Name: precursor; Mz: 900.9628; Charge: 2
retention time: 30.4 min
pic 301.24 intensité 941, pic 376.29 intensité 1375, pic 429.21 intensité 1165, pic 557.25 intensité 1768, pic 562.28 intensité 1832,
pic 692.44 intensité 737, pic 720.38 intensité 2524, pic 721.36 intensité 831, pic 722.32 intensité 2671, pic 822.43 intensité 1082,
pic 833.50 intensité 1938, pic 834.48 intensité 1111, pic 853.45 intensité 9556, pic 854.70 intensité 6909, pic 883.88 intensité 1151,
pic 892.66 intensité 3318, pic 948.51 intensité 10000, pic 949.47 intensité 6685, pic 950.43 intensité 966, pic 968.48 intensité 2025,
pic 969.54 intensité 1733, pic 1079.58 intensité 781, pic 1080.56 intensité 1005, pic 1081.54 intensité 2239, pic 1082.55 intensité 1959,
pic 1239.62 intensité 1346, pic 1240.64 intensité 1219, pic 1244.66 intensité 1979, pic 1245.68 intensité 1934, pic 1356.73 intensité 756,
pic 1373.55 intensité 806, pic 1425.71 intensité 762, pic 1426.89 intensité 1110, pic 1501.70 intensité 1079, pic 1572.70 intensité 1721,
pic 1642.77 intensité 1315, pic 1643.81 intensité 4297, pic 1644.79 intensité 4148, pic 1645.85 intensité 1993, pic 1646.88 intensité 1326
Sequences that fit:
1. [+229.1629]-AQQYLDMC[+57.0215]WK[+229.1629] [near certain]
PTMs: a TMT 6/10/11-plex tag on the N-terminus, carbamidomethylation on C8 and a TMT 6/10/11-plex tag on K10
Elemental formula: C75[13C]8H127N17[15N]2O21S2
Theoretical neutral mass: 1799.9104 Da
Mass error: +0.3 ppm
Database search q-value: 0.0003
From protein: Formin-binding protein 1-like (FNBP1L, Q5T0N5)
Location: 122-131
Precursor neutral mass: 1799.911 Da
Order taken from the database: none
Peak labels: {"b1": 301.24, "y1": 376.29, "b2": 429.21, "b3": 557.25, "y2": 562.28, "a4": 692.44, "b4": 720.38, "b4+i": 721.36, "y3": 722.32, "b5": 833.50, "b5+i": 834.48, "y4": 853.45, "b6": 948.51, "b6+i": 949.47, "y5": 968.48, "b7": 1079.58, "y6": 1081.54, "b8": 1239.62, "b8+i": 1240.64, "y7": 1244.66, "y7+i": 1245.68, "b9": 1425.71}

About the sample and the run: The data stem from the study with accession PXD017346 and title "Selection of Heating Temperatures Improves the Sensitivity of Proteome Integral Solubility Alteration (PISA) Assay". Sampled organism(s): Homo sapiens. Conditions of this sample: material: cell line lysate. Peptides were produced with trypsin as the protease. Setup: Orbitrap Fusion, CID. Fragment m/z values are accurate only to about 0.5.